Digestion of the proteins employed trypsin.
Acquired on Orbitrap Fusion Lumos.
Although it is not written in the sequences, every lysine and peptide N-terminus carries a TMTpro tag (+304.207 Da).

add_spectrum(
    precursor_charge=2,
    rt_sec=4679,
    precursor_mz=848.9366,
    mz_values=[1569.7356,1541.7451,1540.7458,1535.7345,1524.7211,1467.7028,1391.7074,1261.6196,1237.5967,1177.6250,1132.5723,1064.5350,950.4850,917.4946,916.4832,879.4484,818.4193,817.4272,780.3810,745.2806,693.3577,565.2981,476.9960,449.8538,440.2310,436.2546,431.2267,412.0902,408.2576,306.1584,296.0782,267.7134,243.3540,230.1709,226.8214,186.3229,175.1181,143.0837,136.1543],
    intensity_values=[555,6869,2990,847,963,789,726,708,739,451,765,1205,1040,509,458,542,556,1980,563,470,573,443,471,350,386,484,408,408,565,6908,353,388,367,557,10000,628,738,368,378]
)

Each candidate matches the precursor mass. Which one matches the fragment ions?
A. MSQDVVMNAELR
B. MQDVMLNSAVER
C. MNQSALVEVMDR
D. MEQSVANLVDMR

(D)
Compare the matched b and y ions: 3 for A, 3 for B, 5 for C and 15 for D.

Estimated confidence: near certain, 99%
Ions assigned:
y1: 175.1181
y2: 306.1584
y7: 818.4193
y8: 917.4946
y10: 1132.5723
y11: 1261.6196
b1: 436.2546
b2: 565.2981
b3: 693.3577
b4: 780.3810
b5: 879.4484
b6: 950.4850
b7: 1064.5350
b8: 1177.6250
b10: 1391.7074
a1: 408.2576